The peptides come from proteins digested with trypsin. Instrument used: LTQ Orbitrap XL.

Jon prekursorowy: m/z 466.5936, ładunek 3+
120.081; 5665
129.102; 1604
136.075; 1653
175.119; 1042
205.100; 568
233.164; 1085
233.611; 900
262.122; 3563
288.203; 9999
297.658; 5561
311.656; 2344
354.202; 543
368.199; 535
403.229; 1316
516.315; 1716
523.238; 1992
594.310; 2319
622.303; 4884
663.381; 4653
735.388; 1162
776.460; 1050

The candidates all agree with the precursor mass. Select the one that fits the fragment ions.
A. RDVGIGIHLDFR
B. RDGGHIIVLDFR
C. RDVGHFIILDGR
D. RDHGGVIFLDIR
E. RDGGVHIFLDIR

D
The b and y ion matches total 1 for A, 3 for B, 1 for C, 14 for D and 10 for E.

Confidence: confident, 99%
Fragment ions: 120.081 [imm F], 175.119 [y1], 205.100 [b3^2+], 233.611 [b4^2+], 262.122 [b5^2+], 288.203 [y2], 311.656 [b6^2+], 368.199 [b7^2+], 403.229 [y3], 516.315 [y4], 523.238 [b5], 594.310 [a6], 622.303 [b6], 663.381 [y5], 735.388 [b7], 776.460 [y6]